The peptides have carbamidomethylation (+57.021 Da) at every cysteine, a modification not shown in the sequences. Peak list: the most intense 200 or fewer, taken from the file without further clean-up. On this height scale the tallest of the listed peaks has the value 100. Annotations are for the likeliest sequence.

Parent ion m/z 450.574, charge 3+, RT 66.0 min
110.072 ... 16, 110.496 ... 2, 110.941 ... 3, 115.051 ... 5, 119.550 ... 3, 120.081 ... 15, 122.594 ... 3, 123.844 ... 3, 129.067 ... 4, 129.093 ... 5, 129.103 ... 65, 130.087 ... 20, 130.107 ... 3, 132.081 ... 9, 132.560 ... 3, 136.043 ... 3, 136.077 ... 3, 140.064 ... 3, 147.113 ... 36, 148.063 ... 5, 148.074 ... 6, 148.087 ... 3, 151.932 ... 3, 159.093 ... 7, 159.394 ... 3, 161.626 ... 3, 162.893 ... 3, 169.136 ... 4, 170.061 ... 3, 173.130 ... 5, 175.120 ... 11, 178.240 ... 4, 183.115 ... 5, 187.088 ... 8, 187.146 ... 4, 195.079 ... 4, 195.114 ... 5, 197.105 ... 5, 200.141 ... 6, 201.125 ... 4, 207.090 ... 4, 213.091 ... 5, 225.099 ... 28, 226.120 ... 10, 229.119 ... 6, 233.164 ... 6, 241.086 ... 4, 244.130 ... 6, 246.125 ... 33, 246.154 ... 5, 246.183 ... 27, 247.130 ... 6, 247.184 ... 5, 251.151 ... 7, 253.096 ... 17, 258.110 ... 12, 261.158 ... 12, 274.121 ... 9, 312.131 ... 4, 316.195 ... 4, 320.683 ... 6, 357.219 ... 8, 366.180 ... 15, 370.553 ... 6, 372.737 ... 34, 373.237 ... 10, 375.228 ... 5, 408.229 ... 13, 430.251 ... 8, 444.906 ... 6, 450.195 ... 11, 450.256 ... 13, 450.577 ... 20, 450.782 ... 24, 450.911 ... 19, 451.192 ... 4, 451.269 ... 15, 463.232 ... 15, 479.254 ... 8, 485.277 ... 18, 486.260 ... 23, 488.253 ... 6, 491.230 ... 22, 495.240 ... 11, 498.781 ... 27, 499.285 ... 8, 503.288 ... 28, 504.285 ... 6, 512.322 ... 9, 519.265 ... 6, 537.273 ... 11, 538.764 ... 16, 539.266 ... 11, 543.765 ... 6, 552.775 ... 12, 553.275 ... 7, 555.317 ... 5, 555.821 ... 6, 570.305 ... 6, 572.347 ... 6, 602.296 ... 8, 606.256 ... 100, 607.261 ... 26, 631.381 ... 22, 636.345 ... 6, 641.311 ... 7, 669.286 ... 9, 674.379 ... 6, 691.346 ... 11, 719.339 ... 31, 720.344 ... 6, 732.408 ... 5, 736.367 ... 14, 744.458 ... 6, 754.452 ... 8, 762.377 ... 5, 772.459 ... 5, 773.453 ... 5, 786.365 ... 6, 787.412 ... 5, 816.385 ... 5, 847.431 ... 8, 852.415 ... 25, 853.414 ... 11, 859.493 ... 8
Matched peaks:
imm. H 110.072
y1-H2O 129.103
y1-NH3 130.087
y1-H2O 13C 130.107
y1 147.113
int. DL-CO 201.125
a2 213.091
int. HD-CO 225.099
int. DL 229.119
b2 241.086
y2 246.183
y2 13C 247.184
int. LH 251.151
int. HD 253.096
int. QE 258.110
y5++ 316.195
y3-H2O 357.219
int. LHD 366.180
y9+++ 370.553
y6++ 372.737
y6++ 13C 373.237
y3 375.228
y7++ 430.251
p-NH3+++ 444.906
p+++ 450.577
p+++ 13C 450.911
a4 463.232
b8-H2O++ 479.254
y4-H2O 485.277
y4-NH3 486.260
b8++ 488.253
b4 491.230
y8++ 498.781
y8++ 13C 499.285
y4 503.288
b9-H2O++ 543.765
b9++ 552.775
b9++ 13C 553.275
y9++ 555.317
y9++ 13C 555.821
b5 606.256
b5 13C 607.261
y5 631.381
a6 691.346
b6 719.339
b6 13C 720.344
y6 744.458
b7 847.431
y7 859.493
Candidate sequences:
- [Gln->pyro-Glu]-QELHDLKQEVK (99%)
Modified residues: cyclisation to pyroglutamate on the N-terminus
Molecular formula: C59H96N16O20
Monoisotopic mass: 1348.6987 Da
Matched intensity: 59%
Backbone bonds with an ion: 9 of 10
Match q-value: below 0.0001
Protein match: Sodium/potassium-transporting ATPase subunit alpha (eat-6, Q27461)

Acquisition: The biological source of the sample is Caenorhabditis elegans. Sample details: material: whole body; genotype: wild type; treatment: Pseudomonas lurida MYb11; time: 12 h post L4 (young adult); medium: peptone-free medium plates. Digestion: trypsin. MS/MS on Orbitrap Fusion Lumos, fragmentation by HCD.